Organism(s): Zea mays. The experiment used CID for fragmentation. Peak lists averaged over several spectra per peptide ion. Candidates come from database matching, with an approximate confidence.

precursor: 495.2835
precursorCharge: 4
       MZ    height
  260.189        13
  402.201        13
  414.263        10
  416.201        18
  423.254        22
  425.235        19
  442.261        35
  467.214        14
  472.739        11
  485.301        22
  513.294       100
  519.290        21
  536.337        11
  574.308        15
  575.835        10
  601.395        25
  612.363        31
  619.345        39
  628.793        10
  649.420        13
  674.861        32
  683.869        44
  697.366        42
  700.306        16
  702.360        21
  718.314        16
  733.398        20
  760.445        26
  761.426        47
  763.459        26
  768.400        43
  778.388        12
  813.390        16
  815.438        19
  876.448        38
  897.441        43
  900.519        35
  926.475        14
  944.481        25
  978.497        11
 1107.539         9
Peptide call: KLEAAVESIHHNLLYLK
Reliability: 0.99
Modifications: none
Explained intensity: 51%
Backbone bonds with an ion: 12 of 16
Peak identities: y2 +LK = 260.189, y3 +Y = 423.254, y4 +L = 536.337, y5 +L = 649.420, y6 +N = 763.459, y7 +H = 900.519, y8^2 +H = 519.290, y9^2 +I = 575.835, y10^2 +S = 619.345, y11^2 +E = 683.869, y12^2 +V = 733.398, b4 = 442.261, b5 +A = 513.294, b6 +V = 612.363, y11-H2O^2 = 674.861, b4-NH3 = 425.235, a4 = 414.263, a5 = 485.301, int. ESIH = 467.214